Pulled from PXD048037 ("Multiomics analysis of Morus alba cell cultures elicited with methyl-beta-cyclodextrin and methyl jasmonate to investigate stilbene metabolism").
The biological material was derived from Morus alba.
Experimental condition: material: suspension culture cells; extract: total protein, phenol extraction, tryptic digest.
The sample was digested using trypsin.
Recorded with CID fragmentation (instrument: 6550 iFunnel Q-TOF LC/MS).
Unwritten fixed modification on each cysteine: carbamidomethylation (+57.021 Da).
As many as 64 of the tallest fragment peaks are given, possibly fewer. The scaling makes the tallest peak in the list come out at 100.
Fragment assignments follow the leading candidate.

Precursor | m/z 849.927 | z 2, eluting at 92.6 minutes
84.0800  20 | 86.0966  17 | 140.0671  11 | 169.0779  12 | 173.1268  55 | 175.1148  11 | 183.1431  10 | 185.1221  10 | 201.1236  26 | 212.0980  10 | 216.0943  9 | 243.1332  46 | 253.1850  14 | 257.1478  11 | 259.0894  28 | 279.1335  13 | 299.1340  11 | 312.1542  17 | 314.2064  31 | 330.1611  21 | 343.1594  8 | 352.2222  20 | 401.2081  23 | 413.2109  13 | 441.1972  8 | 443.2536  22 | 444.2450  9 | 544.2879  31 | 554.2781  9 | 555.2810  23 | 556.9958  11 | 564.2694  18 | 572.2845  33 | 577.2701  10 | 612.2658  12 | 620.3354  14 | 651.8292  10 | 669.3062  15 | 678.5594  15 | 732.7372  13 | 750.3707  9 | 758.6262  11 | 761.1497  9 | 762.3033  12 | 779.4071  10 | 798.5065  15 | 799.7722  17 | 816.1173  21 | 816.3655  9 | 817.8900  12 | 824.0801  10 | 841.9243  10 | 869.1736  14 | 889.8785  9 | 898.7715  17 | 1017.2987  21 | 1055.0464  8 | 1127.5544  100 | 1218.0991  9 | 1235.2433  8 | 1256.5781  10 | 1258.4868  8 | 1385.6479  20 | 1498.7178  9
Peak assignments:
  86.10 imm. L/I
  173.13 a2
  201.12 b2
  314.21 b3
  443.25 b4
  554.28 b5-H2O
  555.28 y9-H2O++
  572.28 b5
  669.31 y5
  816.37 y6
  1127.55 y9
  1256.58 y10
  1385.65 y11
  1498.72 y12
Sequence: SILEEPITFAEMYR
Match probability: 90%
Calculated mass: 1697.8335 Da; Residues the ladder does not order: S1-I2, P6-T8, A10-R14